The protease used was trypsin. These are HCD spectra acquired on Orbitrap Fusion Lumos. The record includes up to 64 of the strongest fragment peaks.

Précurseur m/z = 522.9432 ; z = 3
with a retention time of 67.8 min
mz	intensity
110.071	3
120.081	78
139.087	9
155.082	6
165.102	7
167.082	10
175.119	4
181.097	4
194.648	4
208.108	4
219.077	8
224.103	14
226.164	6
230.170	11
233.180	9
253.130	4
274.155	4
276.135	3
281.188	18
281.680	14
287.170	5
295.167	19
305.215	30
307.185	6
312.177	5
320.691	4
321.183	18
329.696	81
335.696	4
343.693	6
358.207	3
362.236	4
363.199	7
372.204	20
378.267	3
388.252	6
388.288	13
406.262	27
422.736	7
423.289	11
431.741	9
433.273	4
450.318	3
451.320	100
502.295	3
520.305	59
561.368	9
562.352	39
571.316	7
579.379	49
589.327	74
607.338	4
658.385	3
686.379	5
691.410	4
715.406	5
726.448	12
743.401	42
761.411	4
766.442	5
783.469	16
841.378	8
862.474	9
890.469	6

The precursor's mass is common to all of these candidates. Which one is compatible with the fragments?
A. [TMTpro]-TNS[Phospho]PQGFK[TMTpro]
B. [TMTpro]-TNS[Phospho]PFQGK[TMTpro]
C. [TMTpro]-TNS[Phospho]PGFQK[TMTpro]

C fits best.

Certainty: secure
Labelled peaks: 120.08 (imm. F); 155.08 (PG internal); 226.16 (y1++); 276.14 (FQ internal); 281.68 (y2-NH3++); 305.22 (whole tag); 378.27 (a1); 406.26 (b1); 451.32 (y1); 502.30 (b2-H2O); 520.31 (b2); 561.37 (y2-H2O); 562.35 (y2-NH3); 579.38 (y2); 589.33 (b3-H3PO4); 686.38 (b4-H3PO4); 726.45 (y3); 743.40 (b5-H3PO4); 766.44 (y4-NH3); 783.47 (y4); 841.38 (b5); 890.47 (b6-H3PO4)